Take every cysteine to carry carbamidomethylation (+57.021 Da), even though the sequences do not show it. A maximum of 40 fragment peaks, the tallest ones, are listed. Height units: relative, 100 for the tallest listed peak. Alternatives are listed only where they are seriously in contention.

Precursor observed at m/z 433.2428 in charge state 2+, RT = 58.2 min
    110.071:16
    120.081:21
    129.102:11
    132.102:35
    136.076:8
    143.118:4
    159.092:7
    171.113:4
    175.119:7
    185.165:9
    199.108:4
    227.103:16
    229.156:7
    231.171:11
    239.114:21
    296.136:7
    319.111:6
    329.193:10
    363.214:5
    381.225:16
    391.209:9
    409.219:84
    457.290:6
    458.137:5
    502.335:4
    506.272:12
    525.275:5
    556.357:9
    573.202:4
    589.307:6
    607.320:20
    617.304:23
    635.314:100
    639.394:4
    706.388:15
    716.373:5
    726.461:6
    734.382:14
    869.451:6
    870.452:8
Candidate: HTGLPEVL - near certain
Precursor mass error: +0.6 ppm | Bonds covered: 6 of 7 | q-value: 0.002 | Neutral mass: 864.471 Da | Order not fixed by the main ion series: H1-T2
Peak labels: 635.314 [b6] | 409.219 [b4] | 132.102 [y1] | 617.304 [b6-H2O] | 239.114 [b2] | 607.320 [a6] | 227.103 [PE internal] | 381.225 [a4] | 110.071 [immonium H] | 706.388 [a7] | 734.382 [b7] | 506.272 [b5] | 231.171 [y2] | 391.209 [b4-H2O] | 296.136 [b3] | 716.373 [b7-H2O] | 199.108 [PE-CO internal] | 143.118 [GL-CO internal] | 171.113 [GL internal]

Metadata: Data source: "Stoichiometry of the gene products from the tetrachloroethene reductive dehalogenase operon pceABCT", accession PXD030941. Sonication lysis, ultracentrifugation into soluble and membrane fractions, RapiGest, reduction/alkylation, Trypsin/LysC digestion, C18 stage tip; nanoLC C18 150 min gradient on Orbitrap Exploris 480, DDA top10 HCD. Proteolysis was carried out with trypsin. Acquired on Orbitrap Exploris 480.